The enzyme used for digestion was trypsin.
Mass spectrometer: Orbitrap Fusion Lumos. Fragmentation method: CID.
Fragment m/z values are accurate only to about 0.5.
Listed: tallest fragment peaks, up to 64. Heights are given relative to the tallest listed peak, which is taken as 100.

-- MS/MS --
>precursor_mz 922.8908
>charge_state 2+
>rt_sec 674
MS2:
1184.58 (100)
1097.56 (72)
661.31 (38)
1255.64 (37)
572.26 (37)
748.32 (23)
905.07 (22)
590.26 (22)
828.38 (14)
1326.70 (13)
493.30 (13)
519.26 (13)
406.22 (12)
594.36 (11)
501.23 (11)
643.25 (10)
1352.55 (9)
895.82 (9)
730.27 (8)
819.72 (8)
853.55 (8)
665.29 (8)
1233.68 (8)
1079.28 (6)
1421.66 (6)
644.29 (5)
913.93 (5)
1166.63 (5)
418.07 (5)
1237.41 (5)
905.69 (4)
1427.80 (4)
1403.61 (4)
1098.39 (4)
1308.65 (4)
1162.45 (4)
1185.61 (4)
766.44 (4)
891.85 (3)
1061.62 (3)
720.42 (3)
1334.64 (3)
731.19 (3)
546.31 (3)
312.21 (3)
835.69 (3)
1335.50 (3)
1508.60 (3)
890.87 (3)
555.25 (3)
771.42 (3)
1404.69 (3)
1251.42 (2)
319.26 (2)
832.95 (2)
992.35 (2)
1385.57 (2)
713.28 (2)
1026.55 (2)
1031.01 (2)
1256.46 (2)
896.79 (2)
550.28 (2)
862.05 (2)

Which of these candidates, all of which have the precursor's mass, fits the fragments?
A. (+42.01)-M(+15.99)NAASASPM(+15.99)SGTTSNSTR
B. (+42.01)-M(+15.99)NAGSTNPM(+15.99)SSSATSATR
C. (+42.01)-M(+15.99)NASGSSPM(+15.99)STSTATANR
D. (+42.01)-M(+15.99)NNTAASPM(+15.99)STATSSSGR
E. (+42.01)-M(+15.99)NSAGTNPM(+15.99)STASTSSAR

Selected: D, (+42.01)-M(+15.99)NNTAASPM(+15.99)STATSSSGR.

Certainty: 99%
Explained peaks: 1184.58 y12 | 1097.56 y11 | 661.31 b6 | 1255.64 y13 | 572.26 b5-H2O | 748.32 b7 | 590.26 b5 | 828.38 b8-NH3 | 1326.70 y14 | 493.30 y5 | 519.26 b4 | 406.22 y4 | 594.36 y6 | 501.23 b4-H2O | 643.25 b6-H2O | 1352.55 b13 | 730.27 b7-H2O | 853.55 y9 | 665.29 y7 | 1233.68 b12-H2O | 1421.66 b14-H2O | 913.93 precursor-H2O^2 | 1166.63 y12-H2O | 1427.80 y15 | 1098.39 y11 isotope | 1308.65 y14-H2O | 1162.45 b11-H2O | 1185.61 y12 isotope | 766.44 y8 | 720.42 a7 | 1334.64 b13-H2O | 731.19 b7-H2O isotope | 1508.60 b15-H2O | 771.42 y16^2 | 1251.42 b12 | 319.26 y3 | 992.35 b9 | 1256.46 y13 isotope